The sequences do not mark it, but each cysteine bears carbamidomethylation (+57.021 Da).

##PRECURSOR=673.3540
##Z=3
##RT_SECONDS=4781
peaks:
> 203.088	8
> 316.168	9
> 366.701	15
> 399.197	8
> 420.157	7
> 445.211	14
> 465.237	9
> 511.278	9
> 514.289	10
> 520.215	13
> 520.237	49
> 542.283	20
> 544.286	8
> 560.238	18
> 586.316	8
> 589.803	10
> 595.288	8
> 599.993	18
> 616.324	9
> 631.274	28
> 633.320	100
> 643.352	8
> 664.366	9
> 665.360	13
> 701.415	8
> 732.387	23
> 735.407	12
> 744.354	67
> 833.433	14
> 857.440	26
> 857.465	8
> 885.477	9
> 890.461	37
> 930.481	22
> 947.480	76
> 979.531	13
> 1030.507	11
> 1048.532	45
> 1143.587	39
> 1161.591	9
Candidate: AMLEDIAILTGGTVISEER, secure
Modifications: none; Molecular formula: C86H148N22O31S; Calculated monoisotopic mass: 2017.0402 Da; Share of listed intensity explained: 70%; From protein: Chaperonin GroEL (groEL, A5FIV1); Neutral mass: 2017.040 Da
Fragment assignments:
ion	m/z
b2	203.088
b3	316.168
y6^2+	366.701
b4	445.211
y9-H2O^2+	465.237
y4	520.237
b5	560.238
y5	633.320
y13-H2O^2+	664.366
y6	732.387
b7	744.354
y7	833.433
b8	857.440
y8	890.461
y9	947.480
y10-H2O	1030.507
y10	1048.532
y11-H2O	1143.587
y11	1161.591

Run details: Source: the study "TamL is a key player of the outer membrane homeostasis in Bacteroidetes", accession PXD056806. Material from Flavobacterium johnsoniae was analysed. Conditions of this sample: medium: CYE medium. Enzyme used for proteolysis: trypsin. Measurements were performed with timsTOF Pro as the instrument.